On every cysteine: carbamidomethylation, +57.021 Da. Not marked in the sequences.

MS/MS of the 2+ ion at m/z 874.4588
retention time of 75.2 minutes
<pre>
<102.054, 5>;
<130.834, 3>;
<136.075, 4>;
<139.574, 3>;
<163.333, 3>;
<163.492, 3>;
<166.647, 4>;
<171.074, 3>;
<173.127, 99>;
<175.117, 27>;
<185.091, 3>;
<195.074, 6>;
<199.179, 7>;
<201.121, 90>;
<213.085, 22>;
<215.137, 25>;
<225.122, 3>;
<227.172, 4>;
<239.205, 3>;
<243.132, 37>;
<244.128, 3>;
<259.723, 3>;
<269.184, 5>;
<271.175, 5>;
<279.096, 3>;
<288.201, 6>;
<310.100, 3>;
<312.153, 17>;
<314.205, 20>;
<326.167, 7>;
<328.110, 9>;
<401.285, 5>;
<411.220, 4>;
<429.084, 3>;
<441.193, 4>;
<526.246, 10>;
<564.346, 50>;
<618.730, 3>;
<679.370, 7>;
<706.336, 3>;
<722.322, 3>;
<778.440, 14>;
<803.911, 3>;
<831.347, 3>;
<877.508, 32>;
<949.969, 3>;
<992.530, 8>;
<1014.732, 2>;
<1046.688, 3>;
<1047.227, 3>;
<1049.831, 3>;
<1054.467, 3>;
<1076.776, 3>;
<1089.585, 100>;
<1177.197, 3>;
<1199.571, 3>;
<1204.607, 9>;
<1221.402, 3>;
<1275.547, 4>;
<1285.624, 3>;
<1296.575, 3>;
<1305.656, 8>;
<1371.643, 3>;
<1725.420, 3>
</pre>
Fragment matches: {"y1": 175.117, "y2": 288.201, "y3": 401.285, "y4": 564.346, "y5": 679.370, "y6": 778.440, "y7": 877.508, "y8": 992.530, "y9": 1089.585, "y10": 1204.607, "y11": 1305.656, "b2": 201.121, "b3": 314.205, "y2-NH3": 271.175, "a2": 173.127, "DP-CO internal": 185.091, "LL-CO internal": 199.179, "DP internal": 213.085, "LE-CO internal": 215.137, "LE-H2O internal": 225.122, "LL internal": 227.172, "LE internal": 243.132, "DY internal": 279.096, "PDV internal": 312.153, "DPD internal": 328.110, "PDVV internal": 411.220, "PDVVD internal": 526.246, "imm E": 102.054, "imm Y": 136.075}
Peptide candidates:
1. SLLETDPDVVDYLLR	secure
Organism: Homo sapiens
Residues the ladder does not order: S1-L2

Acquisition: In terms of species, the sample is from Homo sapiens. Fragmentation technique: HCD.